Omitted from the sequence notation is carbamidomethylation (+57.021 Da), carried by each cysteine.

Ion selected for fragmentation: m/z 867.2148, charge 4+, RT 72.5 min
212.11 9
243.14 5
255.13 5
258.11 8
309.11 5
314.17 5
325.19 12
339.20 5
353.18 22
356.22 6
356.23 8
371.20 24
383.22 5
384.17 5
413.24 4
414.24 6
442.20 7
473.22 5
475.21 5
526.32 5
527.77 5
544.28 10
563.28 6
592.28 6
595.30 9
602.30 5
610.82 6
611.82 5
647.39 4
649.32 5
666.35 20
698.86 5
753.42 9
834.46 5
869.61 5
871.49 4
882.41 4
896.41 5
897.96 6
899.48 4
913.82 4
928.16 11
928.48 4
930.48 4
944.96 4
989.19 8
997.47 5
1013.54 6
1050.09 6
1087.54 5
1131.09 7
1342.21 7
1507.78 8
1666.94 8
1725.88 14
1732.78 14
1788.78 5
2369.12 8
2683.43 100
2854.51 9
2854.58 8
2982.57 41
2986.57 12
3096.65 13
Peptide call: EQLLQ(deam)AVPLLVSHLQAESIVQHTYAAHALER
Reliability: 80%
Also possible: EQLLQAVPLLVSHLQAESIVQHTYAAHALER picked at isotope +1 (confidence 5%)
Peak identities under the best match:
  258.11 b2
  314.17 internal LQ(deam)A
  353.18 b3-H2O
  356.22 internal LLQ(deam)
  371.20 b3
  473.22 internal HTYA
  595.30 b5-H2O
  647.39 internal PLLVSH
  666.35 b6-H2O
  871.49 b16++
  928.16 y25+++
  930.48 y8
  1087.54 y19++
  1131.09 y20++
  1342.21 y24++
  2683.43 y24
  2982.57 y27

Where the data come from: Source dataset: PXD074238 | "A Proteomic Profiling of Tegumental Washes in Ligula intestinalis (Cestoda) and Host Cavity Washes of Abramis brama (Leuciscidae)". Conditions of this sample: extract: PBS wash with protease inhibitors. The proteins were cleaved with trypsin. MS used: timsTOF Pro.